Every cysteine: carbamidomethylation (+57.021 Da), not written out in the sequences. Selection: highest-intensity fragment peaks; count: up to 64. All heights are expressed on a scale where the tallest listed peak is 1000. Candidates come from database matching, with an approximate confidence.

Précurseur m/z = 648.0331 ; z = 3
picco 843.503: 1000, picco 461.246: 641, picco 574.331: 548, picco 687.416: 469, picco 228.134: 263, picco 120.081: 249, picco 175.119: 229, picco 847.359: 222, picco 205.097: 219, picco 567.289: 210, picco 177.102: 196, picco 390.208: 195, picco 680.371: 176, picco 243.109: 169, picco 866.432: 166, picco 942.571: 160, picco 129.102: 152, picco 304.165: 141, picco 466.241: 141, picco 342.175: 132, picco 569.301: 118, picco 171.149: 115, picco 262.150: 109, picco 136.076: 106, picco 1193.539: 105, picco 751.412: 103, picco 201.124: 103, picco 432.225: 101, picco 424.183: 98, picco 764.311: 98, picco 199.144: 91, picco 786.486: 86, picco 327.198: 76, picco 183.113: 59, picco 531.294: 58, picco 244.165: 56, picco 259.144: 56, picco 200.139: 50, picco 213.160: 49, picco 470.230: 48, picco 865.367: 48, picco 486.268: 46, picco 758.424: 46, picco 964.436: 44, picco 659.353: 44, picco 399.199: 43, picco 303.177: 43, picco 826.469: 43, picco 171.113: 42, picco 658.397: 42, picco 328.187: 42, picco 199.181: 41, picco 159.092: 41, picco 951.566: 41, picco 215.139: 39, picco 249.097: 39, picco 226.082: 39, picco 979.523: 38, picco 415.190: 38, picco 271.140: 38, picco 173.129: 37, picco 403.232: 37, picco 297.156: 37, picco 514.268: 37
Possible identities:
1. GFVQVAGVNQVGVLLAQSR	0.99
Modifications: none
Formula: C86H144N26O25
Monoisotopic mass: 1941.0796 Da
Error: -1.1 ppm
Matched intensity: 65%
Bonds covered: 15 of 18
Precursor neutral mass: 1941.077 Da
Order taken from the database: G1-F2, A6-G7, N9-Q10
Labelled peaks: y8 (843.50); y4 (461.25); y5 (574.33); y6 (687.42); int(VQ) (228.13); F immonium (120.08); y1 (175.12); b2 (205.10); a2 (177.10); y3 (390.21); int(NQ) (243.11); y9 (942.57); b3 (304.17); int(VNQ) (342.18); y2 (262.15); b4 (432.23); y7 (786.49); int(VQV) (327.20); b5 (531.29); int(VQ-CO) (200.14); int(VL) (213.16); b8 (758.42); b7 (659.35); int(GVNQ) (399.20); y8-NH3 (826.47); int(VA) (171.11); int(GVN) (271.14); b5-NH3 (514.27)

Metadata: This sample is of Mycobacterium tuberculosis TBR27 origin. Sample conditions: material: inner membrane domain fraction; medium: Middlebrook 7H9 with OADC. Enzyme used for proteolysis: trypsin. MS/MS acquired on Q Exactive.